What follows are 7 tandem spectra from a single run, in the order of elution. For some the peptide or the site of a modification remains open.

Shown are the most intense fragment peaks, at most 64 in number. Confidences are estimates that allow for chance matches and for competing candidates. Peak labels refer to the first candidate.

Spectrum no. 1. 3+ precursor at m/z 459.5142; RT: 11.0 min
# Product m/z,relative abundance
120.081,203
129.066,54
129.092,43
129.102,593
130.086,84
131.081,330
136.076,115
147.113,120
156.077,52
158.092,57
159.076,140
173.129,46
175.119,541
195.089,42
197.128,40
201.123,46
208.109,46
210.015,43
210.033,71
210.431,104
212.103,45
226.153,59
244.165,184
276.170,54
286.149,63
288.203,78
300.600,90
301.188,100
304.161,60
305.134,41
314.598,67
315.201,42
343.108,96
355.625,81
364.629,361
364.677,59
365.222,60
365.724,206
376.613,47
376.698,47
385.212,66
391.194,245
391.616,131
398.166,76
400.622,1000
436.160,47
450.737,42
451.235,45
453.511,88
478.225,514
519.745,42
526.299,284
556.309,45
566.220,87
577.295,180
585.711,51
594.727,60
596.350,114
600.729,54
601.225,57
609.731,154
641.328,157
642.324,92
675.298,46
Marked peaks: y1 +R = 175.119 | y2 +E = 304.161 | y3 +S = 391.194 | y4 +S = 478.225 | y5 +V = 577.295 | y11++ = 566.220 | y12++ +S = 609.731 | b2 +SA = 159.076 | y1-NH3 = 158.092 | y2-H2O = 286.149 | y6-NH3 = 675.298 | y12-H2O++ = 600.729 | y12-NH3++ = 601.225 | a2 = 131.081 | parent-H2O+++ = 453.511
Match: SASSGAEGDVSSER + a calcium ion in place of two protons (+37.947 Da) (site open) [90%]
Protein match: D-aminoacyl-tRNA deacylase 1 (DTD1, Q8TEA8) | Protein's organism: Homo sapiens

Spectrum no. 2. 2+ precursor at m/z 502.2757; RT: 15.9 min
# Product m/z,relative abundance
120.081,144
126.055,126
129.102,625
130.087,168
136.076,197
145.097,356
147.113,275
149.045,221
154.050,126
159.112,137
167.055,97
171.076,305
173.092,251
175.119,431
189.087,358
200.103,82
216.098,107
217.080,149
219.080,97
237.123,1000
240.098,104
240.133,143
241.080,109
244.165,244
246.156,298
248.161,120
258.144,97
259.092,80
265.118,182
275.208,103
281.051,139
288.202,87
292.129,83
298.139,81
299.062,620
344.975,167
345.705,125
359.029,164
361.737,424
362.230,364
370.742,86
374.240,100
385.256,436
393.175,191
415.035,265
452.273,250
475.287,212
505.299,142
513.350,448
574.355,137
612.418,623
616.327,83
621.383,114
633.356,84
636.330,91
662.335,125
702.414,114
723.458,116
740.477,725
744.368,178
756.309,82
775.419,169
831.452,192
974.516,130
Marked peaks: y1 +K = 147.113 | y4 +GGI = 374.240 | y5 +T = 475.287 | y6 +V = 574.355 | y7 +Q = 702.414 | y8 +E = 831.452 | b2 +TA = 173.092 | y1-H2O = 129.102 | y1-NH3 = 130.087 | a2 = 145.097
Match: TAEQVTGGIK [90%]
Share of listed intensity explained: 17% | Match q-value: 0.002 | Protein match: Platelet-activating factor acetylhydrolase IB subunit alpha1 (PAFAH1B3, Q15102) | Protein's organism: Homo sapiens | Termini: one end was not made by the enzyme

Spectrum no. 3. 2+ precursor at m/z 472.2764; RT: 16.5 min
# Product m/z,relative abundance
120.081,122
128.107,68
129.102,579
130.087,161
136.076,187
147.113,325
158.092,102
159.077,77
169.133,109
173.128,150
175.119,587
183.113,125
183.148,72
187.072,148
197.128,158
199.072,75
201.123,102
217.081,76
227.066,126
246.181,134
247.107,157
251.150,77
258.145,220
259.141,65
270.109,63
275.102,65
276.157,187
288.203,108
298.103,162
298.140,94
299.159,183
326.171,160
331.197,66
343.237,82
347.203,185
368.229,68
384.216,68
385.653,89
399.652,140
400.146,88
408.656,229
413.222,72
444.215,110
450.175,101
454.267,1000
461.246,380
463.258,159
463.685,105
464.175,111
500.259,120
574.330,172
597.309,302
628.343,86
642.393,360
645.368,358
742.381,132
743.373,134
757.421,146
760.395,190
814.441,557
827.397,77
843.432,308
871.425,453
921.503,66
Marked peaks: y1 +R = 175.119 | y2 +L = 288.203 | y6 = 642.393 | y7 +D = 757.421 | y8 +G = 814.441 | y1-NH3 = 158.092 | y3-NH3 = 368.229 | parent-NH3++ = 463.258
Match: KGDGISPLR at M+1 [99%]
Share of listed intensity explained: 18% | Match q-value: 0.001 | Protein match: Calmodulin-regulated spectrin-associated protein 2 (CAMSAP2, Q08AD1) | Protein's organism: Homo sapiens

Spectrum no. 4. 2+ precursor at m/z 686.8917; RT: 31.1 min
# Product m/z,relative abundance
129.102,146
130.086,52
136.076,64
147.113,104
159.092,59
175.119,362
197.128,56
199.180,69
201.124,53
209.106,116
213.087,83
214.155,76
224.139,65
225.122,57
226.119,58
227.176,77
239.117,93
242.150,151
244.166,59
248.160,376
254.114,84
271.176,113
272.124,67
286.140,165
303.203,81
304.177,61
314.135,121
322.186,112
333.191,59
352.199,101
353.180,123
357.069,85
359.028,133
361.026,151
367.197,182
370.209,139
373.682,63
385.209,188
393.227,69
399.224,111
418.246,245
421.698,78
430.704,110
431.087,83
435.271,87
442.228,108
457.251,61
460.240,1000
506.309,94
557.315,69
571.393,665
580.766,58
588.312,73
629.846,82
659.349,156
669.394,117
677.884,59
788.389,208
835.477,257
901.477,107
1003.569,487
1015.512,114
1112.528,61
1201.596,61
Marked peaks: y1 +R = 175.119 | y4 +PQG = 457.251 | y8 = 835.477 | y8++ = 418.246 | y10 +PA = 1003.569 | b2 +QL = 242.150 | b3 +Q = 370.209 | b2-H2O = 224.139 | b2-NH3 = 225.122 | b3-H2O = 352.199 | b3-NH3 = 353.180 | a2 = 214.155 | parent-H2O++ = 677.884
Match: QLQPAPPLAPQGR [75%]; alternatively something unlisted [25%]

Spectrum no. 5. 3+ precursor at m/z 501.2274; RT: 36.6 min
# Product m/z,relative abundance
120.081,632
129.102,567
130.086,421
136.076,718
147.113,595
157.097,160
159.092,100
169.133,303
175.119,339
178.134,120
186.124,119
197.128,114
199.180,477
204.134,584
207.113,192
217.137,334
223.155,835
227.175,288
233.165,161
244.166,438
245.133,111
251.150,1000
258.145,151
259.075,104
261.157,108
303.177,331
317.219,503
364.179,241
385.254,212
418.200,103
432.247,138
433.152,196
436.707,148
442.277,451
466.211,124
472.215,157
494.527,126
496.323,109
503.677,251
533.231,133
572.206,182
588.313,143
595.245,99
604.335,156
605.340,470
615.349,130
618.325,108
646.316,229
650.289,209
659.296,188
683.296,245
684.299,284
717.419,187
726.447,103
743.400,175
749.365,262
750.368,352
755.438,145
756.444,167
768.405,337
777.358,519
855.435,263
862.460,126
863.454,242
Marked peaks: y1 +K = 147.113 | y4 +HLV = 496.323 | y10++ = 659.296 | y11+++ +P = 472.215 | b9++ = 572.206 | y1-H2O = 129.102 | y1-NH3 = 130.086 | y10-H2O++ = 650.289 | a2 = 157.097 | imm F = 120.081 | imm Y = 136.076
Match: SPYQEFTDHLVK, carrying a calcium ion in place of two protons (+37.947 Da) at an undetermined site [40%]; alternatively something unlisted [60%]

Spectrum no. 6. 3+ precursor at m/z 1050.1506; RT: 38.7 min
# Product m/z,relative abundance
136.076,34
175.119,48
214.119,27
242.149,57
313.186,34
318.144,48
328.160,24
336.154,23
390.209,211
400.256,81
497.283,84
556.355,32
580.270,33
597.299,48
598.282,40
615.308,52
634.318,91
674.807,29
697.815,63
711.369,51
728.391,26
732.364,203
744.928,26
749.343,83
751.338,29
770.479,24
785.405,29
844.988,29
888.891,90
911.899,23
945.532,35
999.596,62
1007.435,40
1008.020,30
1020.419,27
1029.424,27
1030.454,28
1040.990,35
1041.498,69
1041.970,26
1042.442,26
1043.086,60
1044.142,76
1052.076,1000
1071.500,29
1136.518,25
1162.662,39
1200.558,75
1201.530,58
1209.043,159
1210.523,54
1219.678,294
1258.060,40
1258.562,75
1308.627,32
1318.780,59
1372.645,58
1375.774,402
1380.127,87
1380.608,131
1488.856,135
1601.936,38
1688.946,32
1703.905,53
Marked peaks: y1 +R = 175.119 | y4 +SAG = 390.209 | y8 = 732.364 | y15 = 1372.645 | y16++ +E = 751.338 | y23++ = 1071.500 | y25++ +EE = 1200.558 | y26++ +D = 1258.060 | b2 +LQ = 242.149 | b3 +A = 313.186 | b6 +ALD[+21.9819] = 634.318 | b7 +D = 749.343 | b9 +EE = 1007.435 | b13++ = 674.807 | b17++ = 888.891 | b24++ = 1209.043 | b28++ = 1380.127 | y13-NH3 = 1201.530 | y14-NH3 = 1258.562 | b21-H2O++ = 1042.442 | parent-H2O+++ = 1044.142
Match: LQAALDDEEAGGRPAMEPGNGSLDLGGDSAGR + a sodium ion in place of a proton (+21.982 Da) (site open) [40%]; alternatively something unlisted [60%]

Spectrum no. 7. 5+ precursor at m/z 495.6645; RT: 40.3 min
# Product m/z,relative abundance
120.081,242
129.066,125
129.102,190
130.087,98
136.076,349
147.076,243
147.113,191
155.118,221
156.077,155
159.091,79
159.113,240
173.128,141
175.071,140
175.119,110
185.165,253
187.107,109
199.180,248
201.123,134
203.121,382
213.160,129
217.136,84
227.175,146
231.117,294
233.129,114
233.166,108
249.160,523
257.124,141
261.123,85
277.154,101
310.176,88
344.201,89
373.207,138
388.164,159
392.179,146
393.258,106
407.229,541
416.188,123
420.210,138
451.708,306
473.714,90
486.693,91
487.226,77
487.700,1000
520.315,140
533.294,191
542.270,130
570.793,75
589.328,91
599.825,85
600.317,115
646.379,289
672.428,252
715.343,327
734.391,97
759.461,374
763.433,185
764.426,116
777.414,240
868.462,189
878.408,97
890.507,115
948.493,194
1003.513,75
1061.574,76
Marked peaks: y1 +K = 147.113 | y2 +Y = 310.176 | y3 +P = 407.229 | y4 +L = 520.315 | y8 = 948.493 | y9 +I = 1061.574 | y10++ +H = 599.825 | y15++ = 868.462 | y19+++ = 734.391 | b2 +VS = 187.107 | y1-H2O = 129.102 | y1-NH3 = 130.087 | y2-NH3++ = 147.076 | a2 = 159.113 | imm F = 120.081 | imm Y = 136.076
Match: VSSSIQHPETPLHISGFHLPYK [90%]
Share of listed intensity explained: 26% | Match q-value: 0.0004 | Protein match: RNA-binding protein NOB1 (NOB1, Q9ULX3) | Protein's organism: Homo sapiens

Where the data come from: The specimen is from Homo sapiens. The sample: strain: HBMEC (human brain microvascular endothelial cells). Digest: trypsin. Fragment spectra were generated by HCD and measured on Q Exactive HF.